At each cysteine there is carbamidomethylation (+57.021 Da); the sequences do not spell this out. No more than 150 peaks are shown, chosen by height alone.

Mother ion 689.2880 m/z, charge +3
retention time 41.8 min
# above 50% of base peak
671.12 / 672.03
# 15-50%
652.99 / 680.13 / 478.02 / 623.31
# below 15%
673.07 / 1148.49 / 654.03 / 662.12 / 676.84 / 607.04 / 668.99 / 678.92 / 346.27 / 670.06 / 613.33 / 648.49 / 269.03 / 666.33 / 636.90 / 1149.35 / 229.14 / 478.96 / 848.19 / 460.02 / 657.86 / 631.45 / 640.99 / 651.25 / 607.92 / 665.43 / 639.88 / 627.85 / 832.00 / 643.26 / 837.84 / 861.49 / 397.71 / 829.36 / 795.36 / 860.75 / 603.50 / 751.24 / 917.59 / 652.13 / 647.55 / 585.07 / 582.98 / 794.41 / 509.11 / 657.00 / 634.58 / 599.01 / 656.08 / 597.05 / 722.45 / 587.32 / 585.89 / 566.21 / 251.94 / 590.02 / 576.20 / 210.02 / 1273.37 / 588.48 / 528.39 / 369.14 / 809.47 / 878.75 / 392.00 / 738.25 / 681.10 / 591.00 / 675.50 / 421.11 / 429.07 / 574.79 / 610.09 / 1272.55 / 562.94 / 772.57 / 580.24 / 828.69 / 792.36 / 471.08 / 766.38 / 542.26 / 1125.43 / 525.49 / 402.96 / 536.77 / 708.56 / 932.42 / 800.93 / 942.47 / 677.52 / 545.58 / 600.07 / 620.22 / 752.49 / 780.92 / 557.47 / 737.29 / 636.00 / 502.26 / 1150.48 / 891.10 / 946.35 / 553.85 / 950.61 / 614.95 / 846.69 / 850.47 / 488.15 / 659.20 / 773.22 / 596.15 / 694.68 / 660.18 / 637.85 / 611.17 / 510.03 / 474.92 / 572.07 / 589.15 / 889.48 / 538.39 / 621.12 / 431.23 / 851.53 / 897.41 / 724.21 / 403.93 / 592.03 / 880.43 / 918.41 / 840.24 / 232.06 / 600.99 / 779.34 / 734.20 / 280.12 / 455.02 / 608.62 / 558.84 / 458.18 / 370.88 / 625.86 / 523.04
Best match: GGGGYGGGGGGYGGGGFGGGGGYGGGR
Match confidence: 99%
Competing matches: none close
Mods: none; Calculated mass: 2064.8423 Da; Mass error: -0.1 ppm; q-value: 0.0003; Residues the ladder does not order: Y5-G9, G22-Y23, G26-R27
Explained peaks: 232.06: y2, 346.27: y4, 566.21: y6, 623.31: y7, 680.13: y8, 737.29: y9, 794.41: y10, 229.14: b4, 620.22: b9, 734.20: b11, 897.41: b12, 478.02: b13^2+, 1125.43: b16, 1272.55: b17, 636.90: b17^2+, 681.10: y8 M+1

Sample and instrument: Digestion enzyme: trypsin. MS/MS fragmentation: CID. The fragment scans are low resolution (about ±0.5 m/z).